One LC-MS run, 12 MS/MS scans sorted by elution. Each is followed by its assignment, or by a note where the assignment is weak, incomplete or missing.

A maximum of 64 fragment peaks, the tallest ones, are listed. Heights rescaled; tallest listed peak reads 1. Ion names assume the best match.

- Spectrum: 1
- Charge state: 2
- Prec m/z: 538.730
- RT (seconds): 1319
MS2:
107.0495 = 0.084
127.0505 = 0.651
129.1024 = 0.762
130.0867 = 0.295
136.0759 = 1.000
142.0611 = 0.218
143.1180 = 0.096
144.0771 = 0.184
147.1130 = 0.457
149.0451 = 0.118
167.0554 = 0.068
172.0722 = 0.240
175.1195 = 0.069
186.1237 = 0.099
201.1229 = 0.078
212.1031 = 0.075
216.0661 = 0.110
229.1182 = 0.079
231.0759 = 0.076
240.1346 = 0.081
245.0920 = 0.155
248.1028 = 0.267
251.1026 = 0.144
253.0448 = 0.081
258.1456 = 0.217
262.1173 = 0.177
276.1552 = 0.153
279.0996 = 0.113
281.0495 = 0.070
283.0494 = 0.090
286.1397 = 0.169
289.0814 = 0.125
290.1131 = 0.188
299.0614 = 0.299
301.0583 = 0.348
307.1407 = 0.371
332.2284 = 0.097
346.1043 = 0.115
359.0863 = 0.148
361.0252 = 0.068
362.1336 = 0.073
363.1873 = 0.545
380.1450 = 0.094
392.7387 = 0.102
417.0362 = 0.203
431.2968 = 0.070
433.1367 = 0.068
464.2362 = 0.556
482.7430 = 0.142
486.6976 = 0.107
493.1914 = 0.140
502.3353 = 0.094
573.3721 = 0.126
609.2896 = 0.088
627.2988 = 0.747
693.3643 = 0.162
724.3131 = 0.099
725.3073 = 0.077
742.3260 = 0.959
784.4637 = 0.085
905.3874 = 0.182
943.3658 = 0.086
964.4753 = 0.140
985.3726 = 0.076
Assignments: 129.10 = y1-H2O, 130.09 = y1-NH3, 136.08 = imm Y, 144.08 = a1, 147.11 = y1, 172.07 = b1, 251.10 = int. YD-CO, 258.15 = y2-H2O, 276.16 = y2, 279.10 = int. YD, 307.14 = a2, 362.13 = int. DYT-H2O, 363.19 = y3, 380.15 = int. DYT, 433.14 = b3-NH3, 464.24 = y4, 609.29 = y5-H2O, 627.30 = y5, 724.31 = y6-H2O, 742.33 = y6, 905.39 = y7
First choice: [Carbamidomethyl]-NYDYTSEK (good)
Theoretical neutral mass: 1075.4458 Da
Explained intensity: 55%
Bonds covered: 7 of 7
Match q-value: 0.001
Protein: Peroxiredoxin (cotE, Q18BV5)

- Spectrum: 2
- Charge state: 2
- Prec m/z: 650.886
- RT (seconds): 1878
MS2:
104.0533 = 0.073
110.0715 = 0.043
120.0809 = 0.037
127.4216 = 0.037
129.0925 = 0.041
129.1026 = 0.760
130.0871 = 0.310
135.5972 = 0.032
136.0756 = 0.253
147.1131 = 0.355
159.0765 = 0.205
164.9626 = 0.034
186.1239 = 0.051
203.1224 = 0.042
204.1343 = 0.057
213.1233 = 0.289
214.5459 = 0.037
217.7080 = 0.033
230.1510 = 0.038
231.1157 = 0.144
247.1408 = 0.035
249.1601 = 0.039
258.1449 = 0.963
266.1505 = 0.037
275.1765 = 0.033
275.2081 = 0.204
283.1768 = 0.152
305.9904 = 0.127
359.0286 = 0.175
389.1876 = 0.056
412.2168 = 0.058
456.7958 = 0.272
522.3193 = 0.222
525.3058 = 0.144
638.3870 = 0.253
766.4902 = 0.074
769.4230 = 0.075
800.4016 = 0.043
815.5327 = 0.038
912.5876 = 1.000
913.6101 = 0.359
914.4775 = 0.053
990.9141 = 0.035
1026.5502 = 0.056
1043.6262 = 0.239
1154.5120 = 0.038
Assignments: 104.05 = imm M, 129.10 = y1-H2O, 130.09 = y1-NH3, 147.11 = y1, 159.08 = b2, 203.12 = int. VM-CO, 230.15 = a3, 231.12 = int. VM, 258.14 = b3, 275.21 = y2, 283.18 = int. PK[Carbamidomethyl], 389.19 = b4, 412.22 = int. PK[Carbamidomethyl]E, 456.80 = y7^2, 522.32 = y8^2, 525.31 = int. PK[Carbamidomethyl]EL, 638.39 = int. PK[Carbamidomethyl]ELI, 800.40 = b7, 815.53 = y6, 912.59 = y7, 1026.55 = b9, 1043.63 = y8
First choice: TGVMPK[Carbamidomethyl]ELIKK (tentative); or TGVMPKE[Carbamidomethyl]LIKK (speculative)
Localization is not certain.

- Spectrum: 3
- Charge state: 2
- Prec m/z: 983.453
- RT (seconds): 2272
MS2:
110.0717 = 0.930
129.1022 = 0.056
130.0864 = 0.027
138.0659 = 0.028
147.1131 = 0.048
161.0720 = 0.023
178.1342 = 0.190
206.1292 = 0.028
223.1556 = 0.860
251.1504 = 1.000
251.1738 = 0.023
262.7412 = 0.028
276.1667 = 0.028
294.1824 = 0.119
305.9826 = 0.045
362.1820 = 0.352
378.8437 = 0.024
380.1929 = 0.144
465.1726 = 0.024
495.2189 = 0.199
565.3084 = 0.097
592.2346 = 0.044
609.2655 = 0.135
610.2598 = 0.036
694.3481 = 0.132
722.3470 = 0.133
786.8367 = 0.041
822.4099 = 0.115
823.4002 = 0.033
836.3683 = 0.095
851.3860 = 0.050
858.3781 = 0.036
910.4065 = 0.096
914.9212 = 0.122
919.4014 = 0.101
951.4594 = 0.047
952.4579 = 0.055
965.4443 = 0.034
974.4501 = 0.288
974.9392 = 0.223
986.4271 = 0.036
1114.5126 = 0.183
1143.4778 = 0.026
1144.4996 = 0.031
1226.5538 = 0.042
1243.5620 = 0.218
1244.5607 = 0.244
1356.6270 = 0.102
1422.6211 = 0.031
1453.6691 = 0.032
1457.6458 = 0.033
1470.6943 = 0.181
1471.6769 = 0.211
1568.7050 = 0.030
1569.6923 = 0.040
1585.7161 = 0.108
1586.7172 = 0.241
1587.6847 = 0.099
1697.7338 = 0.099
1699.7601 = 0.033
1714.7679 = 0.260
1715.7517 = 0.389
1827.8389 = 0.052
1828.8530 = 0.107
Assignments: 110.07 = imm H, 129.10 = y1-H2O, 130.09 = y1-NH3, 147.11 = y1, 223.16 = a2, 251.15 = b2, 294.18 = y2, 362.18 = b3-H2O, 380.19 = b3, 495.22 = b4, 565.31 = y4, 592.23 = b5-NH3, 609.27 = b5, 694.35 = y5, 722.35 = b6, 822.41 = y6, 823.40 = a7, 836.37 = b13^2, 851.39 = b7, 951.46 = y7, 952.46 = y7 iso1, 974.45 = precursor-NH3^2, 1114.51 = y8, 1143.48 = b9, 1243.56 = y9, 1244.56 = y9 iso1, 1356.63 = y10, 1453.67 = y11-NH3, 1470.69 = y11, 1568.71 = y12-NH3, 1585.72 = y12, 1586.72 = y12 iso1, 1697.73 = y13-NH3, 1714.77 = y13, 1827.84 = y14, 1828.85 = y14 iso1
First choice: HLEDNIEYEQERDFK at M+1 (firm)
Theoretical neutral mass: 1963.8912 Da
Explained intensity: 77%
Bonds covered: 13 of 14
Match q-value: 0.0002
Protein: Aspartokinase (dapG, Q18BI5)

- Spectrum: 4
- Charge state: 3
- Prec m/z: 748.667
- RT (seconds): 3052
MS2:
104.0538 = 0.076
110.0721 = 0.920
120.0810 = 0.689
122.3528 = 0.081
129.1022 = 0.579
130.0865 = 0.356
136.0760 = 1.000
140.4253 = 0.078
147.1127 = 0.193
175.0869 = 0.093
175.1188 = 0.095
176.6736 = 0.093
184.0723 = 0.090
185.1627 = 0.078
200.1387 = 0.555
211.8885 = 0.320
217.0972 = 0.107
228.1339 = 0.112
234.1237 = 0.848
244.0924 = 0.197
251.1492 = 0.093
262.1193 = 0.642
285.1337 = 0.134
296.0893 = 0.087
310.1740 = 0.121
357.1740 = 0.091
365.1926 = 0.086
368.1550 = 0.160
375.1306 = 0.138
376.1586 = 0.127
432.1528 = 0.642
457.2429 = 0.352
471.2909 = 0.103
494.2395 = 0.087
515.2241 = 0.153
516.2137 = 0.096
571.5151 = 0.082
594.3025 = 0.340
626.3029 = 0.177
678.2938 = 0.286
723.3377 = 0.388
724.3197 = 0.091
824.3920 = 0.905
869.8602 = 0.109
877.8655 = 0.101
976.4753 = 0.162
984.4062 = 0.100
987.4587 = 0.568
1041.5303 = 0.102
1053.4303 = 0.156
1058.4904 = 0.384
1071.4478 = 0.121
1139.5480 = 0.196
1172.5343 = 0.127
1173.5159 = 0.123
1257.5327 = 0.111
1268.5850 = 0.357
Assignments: 110.07 = imm H, 120.08 = imm F, 129.10 = y1-H2O, 130.09 = y1-NH3, 136.08 = imm Y, 147.11 = y1, 200.14 = int. NL-CO, 228.13 = int. NL, 234.12 = a2, 251.15 = int. LH, 262.12 = b2, 285.13 = int. HF, 310.17 = y2, 365.19 = int. NLH, 368.16 = int. TEH, 376.16 = b3, 457.24 = y3, 494.24 = y7^2, 515.22 = int. TEHF, 594.30 = y4, 626.30 = b5, 723.34 = y5, 824.39 = y6, 877.87 = y14^2, 984.41 = b8, 987.46 = y7, 1053.43 = b9-H2O, 1058.49 = y8, 1071.45 = b9, 1172.53 = y9
First choice: NFNLHNN[Deamidated]ESNAYTEHFYK at M+1 (tentative); or NFNLHN[Deamidated]NESNAYTEHFYK at M+1 (tentative)
Protein: Glycosyl transferase (CD630_00190, Q18CA1)

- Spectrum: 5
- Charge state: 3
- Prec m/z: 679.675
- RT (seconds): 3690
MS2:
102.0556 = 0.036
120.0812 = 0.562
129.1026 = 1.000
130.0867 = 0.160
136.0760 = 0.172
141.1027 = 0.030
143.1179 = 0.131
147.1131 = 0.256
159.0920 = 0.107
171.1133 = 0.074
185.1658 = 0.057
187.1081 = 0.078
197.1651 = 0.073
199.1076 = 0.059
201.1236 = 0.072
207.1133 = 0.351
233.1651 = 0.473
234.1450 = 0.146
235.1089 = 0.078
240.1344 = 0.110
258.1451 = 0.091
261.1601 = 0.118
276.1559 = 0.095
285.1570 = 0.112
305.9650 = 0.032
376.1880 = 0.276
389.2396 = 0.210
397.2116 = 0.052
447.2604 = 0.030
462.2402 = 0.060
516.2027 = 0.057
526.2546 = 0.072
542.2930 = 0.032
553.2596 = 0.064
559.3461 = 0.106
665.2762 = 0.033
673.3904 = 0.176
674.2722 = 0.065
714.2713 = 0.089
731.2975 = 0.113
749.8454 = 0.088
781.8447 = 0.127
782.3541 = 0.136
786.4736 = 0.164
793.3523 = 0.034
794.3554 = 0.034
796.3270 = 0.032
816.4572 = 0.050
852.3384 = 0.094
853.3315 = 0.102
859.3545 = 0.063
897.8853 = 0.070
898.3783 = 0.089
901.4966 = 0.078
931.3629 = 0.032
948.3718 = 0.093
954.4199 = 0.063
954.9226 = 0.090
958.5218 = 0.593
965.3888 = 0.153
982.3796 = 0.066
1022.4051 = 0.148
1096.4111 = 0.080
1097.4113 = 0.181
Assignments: 102.06 = imm E, 120.08 = imm F, 129.10 = y1-H2O, 130.09 = y1-NH3, 147.11 = y1, 207.11 = a2, 235.11 = b2, 258.15 = y2-H2O, 276.16 = y2, 285.16 = int. ING, 389.24 = y3, 559.35 = y5, 673.39 = y6, 786.47 = y7, 793.35 = b7, 794.36 = b7 iso1, 901.50 = y8, 948.37 = b9-NH3, 958.52 = y9, 965.39 = b9
First choice: SFKDSNNDGIGDINGIIEK at M+1 (good)
Theoretical neutral mass: 2034.9858 Da
Explained intensity: 51%
Bonds covered: 11 of 18
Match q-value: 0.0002
Protein: Trehalose-6-phosphate hydrolase (treA, Q184S7)

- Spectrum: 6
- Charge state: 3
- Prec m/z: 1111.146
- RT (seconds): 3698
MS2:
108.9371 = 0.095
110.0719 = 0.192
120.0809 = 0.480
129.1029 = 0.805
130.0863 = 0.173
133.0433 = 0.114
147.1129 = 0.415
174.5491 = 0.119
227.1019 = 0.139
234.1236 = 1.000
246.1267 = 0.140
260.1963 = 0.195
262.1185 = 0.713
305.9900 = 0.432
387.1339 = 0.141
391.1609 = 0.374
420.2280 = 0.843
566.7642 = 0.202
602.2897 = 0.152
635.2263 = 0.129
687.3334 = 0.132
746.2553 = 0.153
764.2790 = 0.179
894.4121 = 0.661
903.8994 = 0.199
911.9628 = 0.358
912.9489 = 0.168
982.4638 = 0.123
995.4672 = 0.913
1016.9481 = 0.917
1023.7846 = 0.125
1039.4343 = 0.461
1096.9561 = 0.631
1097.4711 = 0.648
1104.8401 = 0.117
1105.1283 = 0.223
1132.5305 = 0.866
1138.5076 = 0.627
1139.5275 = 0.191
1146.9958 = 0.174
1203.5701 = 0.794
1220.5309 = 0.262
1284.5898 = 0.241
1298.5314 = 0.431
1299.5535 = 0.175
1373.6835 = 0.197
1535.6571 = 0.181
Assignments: 110.07 = imm H, 120.08 = imm F, 129.10 = y1-H2O, 130.09 = y1-NH3, 133.04 = imm C(cam), 147.11 = y1, 227.10 = int. PE, 234.12 = a2, 260.20 = y2, 262.12 = b2, 387.13 = int. C[Carbamidomethyl]PE, 391.16 = b3, 420.23 = y3, 566.76 = y10^2, 602.29 = y11^2, 635.23 = b5, 687.33 = y13^2, 746.26 = b6-H2O, 764.28 = b6, 894.41 = y8, 903.90 = y17^2, 995.47 = y9, 1016.95 = y19^2, 1039.43 = b8, 1096.96 = y20^2, 1105.13 = precursor-NH3^3, 1132.53 = y10, 1138.51 = b9, 1203.57 = y11, 1298.53 = b10, 1373.68 = y13
First choice: NFEEDEKFVC[Carbamidomethyl]PEC[Carbamidomethyl]GSEGIAHTGGC[Carbamidomethyl]SIC[Carbamidomethyl]LK at M+1 (firm)
Theoretical neutral mass: 3329.4097 Da
Explained intensity: 79%
Bonds covered: 16 of 28
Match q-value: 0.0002
Protein: Vitamin B12-dependent ribonucleotide reductase (CD630_12610, Q18BC3)

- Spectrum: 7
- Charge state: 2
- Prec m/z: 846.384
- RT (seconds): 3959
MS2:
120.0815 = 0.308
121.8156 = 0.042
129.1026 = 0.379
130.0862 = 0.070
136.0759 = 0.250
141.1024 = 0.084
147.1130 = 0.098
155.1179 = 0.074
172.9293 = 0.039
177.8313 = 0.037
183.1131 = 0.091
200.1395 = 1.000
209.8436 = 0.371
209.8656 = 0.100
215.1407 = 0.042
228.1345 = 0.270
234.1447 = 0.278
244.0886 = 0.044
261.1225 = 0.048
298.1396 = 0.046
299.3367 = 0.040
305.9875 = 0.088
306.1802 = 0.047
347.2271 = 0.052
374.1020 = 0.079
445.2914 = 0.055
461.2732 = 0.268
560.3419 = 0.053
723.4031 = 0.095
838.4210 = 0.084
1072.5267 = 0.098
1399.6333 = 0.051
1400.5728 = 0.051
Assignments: 120.08 = imm F, 129.10 = y1-H2O, 130.09 = y1-NH3, 136.08 = imm Y, 147.11 = y1, 200.14 = a2, 228.13 = b2, 234.14 = y2, 347.23 = y3, 461.27 = y4, 560.34 = y5, 723.40 = y6, 838.42 = y7, 1072.53 = y9, 1399.63 = y12-CH4SO
First choice: NIEDM[Oxidation]SFDYVNISK at M+1 (firm)
Theoretical neutral mass: 1689.7556 Da
Explained intensity: 71%
Bonds covered: 9 of 13
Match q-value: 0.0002
Protein: Chorismate synthase (aroC, Q187E5)

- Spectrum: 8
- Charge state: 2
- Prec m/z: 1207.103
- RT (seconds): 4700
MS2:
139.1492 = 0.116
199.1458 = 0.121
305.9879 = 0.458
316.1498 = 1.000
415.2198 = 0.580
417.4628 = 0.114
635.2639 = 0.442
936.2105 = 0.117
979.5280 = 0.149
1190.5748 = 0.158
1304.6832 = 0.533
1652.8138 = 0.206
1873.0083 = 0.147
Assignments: 199.15 = int. VV, 316.15 = b3, 415.22 = b4, 979.53 = y8, 1304.68 = y11
First choice: SDIVVTTN[Deamidated]GGYPLDQNIYQSVK at M+1 (tentative)

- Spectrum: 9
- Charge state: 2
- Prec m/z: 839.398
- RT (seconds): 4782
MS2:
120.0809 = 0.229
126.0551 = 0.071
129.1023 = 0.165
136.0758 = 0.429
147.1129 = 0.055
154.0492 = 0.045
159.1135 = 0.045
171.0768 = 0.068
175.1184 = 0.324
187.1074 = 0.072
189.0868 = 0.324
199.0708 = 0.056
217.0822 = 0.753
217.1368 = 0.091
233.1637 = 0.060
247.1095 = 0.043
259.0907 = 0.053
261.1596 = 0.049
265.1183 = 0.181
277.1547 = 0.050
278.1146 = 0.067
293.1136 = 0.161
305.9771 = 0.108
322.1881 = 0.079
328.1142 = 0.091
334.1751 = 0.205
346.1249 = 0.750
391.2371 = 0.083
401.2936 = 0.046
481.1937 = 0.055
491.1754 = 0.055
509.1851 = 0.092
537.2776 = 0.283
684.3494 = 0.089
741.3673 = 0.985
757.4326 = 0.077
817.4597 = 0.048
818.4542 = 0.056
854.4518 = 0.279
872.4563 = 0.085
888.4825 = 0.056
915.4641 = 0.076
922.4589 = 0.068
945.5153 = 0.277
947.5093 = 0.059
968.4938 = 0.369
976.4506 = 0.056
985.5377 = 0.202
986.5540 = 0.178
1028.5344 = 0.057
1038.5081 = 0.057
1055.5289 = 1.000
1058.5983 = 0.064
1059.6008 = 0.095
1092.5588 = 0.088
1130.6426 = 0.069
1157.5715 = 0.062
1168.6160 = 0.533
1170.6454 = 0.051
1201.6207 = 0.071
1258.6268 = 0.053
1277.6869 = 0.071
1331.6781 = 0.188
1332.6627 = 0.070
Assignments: 120.08 = imm F, 136.08 = imm Y, 175.12 = y1, 189.09 = a2, 199.07 = b2-H2O, 217.08 = b2, 259.09 = int. EE, 265.12 = int. EY-CO, 277.15 = int. YL, 293.11 = int. EY, 322.19 = y2, 328.11 = b3-H2O, 346.12 = b3, 481.19 = a4, 491.18 = b4-H2O, 509.19 = b4, 537.28 = y4, 684.35 = y5, 741.37 = y6, 854.45 = y7, 968.49 = y8, 1038.51 = y9-NH3, 1055.53 = y9, 1168.62 = y10, 1331.68 = y11
First choice: SEEYLSNLGFSQFR at M+1 (firm)
Theoretical neutral mass: 1675.7842 Da
Explained intensity: 70%
Bonds covered: 11 of 13
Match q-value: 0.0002
Protein: tRNA(Ile)-lysidine/2-thiocytidine synthase N-terminal domain-containing protein (CD630_17790, Q186Y8)

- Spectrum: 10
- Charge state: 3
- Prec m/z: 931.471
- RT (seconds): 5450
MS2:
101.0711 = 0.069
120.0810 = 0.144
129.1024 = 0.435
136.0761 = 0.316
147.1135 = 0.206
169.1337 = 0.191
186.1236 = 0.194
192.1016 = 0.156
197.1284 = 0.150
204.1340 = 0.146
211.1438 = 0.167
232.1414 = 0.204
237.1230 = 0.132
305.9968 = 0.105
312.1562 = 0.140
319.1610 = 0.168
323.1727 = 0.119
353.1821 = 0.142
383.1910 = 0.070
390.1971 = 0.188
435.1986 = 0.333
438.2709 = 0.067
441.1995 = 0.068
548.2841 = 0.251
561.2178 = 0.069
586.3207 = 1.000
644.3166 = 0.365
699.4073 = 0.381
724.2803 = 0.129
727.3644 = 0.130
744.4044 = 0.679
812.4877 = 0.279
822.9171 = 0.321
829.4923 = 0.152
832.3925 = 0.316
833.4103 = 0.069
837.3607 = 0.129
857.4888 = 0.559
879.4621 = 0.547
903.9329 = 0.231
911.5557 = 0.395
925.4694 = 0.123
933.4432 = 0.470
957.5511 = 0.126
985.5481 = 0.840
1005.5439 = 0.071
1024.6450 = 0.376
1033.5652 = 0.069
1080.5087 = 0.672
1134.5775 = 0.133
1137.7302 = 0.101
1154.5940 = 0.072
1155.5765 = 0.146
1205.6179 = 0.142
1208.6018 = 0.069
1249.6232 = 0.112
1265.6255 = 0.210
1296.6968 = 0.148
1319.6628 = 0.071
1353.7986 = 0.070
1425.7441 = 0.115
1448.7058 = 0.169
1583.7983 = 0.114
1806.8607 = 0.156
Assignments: 101.07 = imm Q, 120.08 = imm F, 136.08 = imm Y, 169.13 = int. PV-CO, 186.12 = int. GK, 197.13 = int. PV, 211.14 = int. LP, 232.14 = y2, 312.16 = int. PVD, 323.17 = b5^2, 435.20 = b3, 438.27 = int. PVIQ, 441.20 = int. PVDE, 548.28 = b4, 644.32 = y5, 744.40 = b6, 829.49 = a7, 832.39 = y7, 857.49 = b7, 903.93 = y16^2, 925.47 = precursor-NH3^3, 933.44 = y8, 957.55 = a8, 985.55 = b8, 1080.51 = y9, 1208.60 = y10, 1265.63 = y11, 1296.70 = b11, 1425.74 = b12, 1583.80 = b14, 1806.86 = y16
First choice: RYDLPVIQPVDETGKFTSTPWEGR at M+1 (firm)
Theoretical neutral mass: 2790.3977 Da
Explained intensity: 54%
Bonds covered: 15 of 23
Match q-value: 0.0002
Protein: Isoleucine--tRNA ligase (ileS, Q182V2)

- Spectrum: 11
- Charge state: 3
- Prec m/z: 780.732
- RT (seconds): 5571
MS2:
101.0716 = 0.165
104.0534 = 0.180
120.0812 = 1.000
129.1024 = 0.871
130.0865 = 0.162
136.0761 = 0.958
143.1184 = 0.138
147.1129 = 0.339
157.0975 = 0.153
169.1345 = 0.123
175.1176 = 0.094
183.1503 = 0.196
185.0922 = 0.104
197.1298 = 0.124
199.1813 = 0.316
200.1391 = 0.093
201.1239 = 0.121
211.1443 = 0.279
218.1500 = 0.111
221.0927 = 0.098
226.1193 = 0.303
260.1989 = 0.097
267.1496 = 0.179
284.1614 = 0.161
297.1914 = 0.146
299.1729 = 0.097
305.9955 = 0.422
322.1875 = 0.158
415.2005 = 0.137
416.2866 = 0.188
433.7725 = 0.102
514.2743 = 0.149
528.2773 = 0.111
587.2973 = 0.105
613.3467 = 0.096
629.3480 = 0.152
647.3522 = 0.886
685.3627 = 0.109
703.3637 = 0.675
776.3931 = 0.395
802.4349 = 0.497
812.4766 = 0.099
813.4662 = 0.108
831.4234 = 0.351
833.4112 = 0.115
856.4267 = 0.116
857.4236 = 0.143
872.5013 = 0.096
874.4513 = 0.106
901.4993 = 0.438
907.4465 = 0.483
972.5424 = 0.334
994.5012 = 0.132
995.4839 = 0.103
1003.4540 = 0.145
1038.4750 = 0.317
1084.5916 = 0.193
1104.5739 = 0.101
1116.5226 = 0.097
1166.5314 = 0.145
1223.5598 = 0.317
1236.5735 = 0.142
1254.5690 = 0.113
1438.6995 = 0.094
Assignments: 104.05 = imm M, 129.10 = y1-H2O, 130.09 = y1-NH3, 136.08 = imm Y, 147.11 = y1, 260.20 = y2, 416.29 = y4, 629.35 = b5, 685.36 = y7-H2O, 703.36 = y7, 802.43 = y8, 831.42 = b7, 901.50 = y9, 972.54 = y10, 994.50 = b8, 1166.53 = b10
First choice: IRDIMMAYGDSLAVVGDDGVIK at M+2 (firm)
Theoretical neutral mass: 2337.1709 Da
Explained intensity: 37%
Bonds covered: 11 of 21
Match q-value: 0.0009
Protein: Phosphatase (CD630_25610, Q182P9)

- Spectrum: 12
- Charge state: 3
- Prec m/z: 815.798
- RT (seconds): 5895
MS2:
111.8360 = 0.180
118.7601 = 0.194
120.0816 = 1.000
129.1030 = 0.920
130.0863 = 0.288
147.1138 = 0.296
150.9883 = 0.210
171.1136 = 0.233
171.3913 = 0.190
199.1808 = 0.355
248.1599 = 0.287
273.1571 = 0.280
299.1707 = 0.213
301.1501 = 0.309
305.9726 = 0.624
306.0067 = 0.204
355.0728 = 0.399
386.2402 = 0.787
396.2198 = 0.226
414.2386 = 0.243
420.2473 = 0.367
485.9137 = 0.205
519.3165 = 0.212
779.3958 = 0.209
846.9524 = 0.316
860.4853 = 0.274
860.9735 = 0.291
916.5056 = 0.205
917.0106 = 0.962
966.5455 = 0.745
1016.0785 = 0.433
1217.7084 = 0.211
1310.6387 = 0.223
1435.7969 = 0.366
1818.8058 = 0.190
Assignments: 120.08 = imm F, 129.10 = y1-H2O, 130.09 = y1-NH3, 147.11 = y1, 171.11 = b2, 248.16 = y2, 299.17 = int. LAN, 301.15 = int. GSGV, 386.24 = a5, 396.22 = b5-H2O, 414.24 = b5, 420.25 = y4, 519.32 = y5, 917.01 = y17^2, 966.55 = y18^2, 1016.08 = y19^2, 1435.80 = y13
First choice: LGSGVVVLANVVDDKVNFVVTATK at M+1 (good)
Theoretical neutral mass: 2443.3686 Da
Explained intensity: 62%
Bonds covered: 9 of 23
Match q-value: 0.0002
Protein: Alanine--tRNA ligase (alaS, Q18BE7)

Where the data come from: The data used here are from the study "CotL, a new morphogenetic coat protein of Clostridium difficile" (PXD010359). This one is from Clostridioides difficile 630. The sample: strain: 630; material: spores; extract: total spore proteins, urea 8 M. Proteins were cut into peptides with trypsin. The peptide ions were fragmented by HCD; the mass spectrometer was Q Exactive HF.